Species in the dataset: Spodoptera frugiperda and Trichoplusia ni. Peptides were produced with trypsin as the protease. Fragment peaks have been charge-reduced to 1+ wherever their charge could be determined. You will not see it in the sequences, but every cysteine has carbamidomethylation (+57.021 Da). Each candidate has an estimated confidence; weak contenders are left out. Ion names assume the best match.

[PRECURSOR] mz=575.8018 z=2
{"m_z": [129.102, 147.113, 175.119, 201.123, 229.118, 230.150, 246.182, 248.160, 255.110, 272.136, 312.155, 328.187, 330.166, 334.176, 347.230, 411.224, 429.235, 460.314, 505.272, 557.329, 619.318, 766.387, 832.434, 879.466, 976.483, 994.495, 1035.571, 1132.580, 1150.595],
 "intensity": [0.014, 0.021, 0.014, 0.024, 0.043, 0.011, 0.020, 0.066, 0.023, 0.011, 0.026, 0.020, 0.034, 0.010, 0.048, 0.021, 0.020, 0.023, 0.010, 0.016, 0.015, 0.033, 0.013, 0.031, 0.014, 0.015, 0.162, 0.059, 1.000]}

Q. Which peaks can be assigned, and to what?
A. 175.119 = y_1 | 255.110 = b_2-NH3 | 272.136 = b_2 | 505.272 = y_5 | 619.318 = y_6 | 766.387 = y_7 | 832.434 = b_7 | 879.466 = y_8 | 976.483 = b_9 | 1035.571 = y_9 | 1150.595 = precursor

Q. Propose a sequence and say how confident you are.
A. DRLFNSVSGR
Certainty: firm

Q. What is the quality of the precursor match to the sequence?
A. The theoretical value, m/z 575.8018, yields a relative error of 0.0 ppm.

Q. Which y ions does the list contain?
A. y1, y5, y6, y7, y8 and y9.

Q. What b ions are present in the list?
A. b2, b7 and b9.

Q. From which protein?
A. COP9 signalosome complex subunit 5 (LOC118267055, A0A2H1WVA7, Spodoptera frugiperda), residues 330 to 339; it is shared, with other genes numbering 1.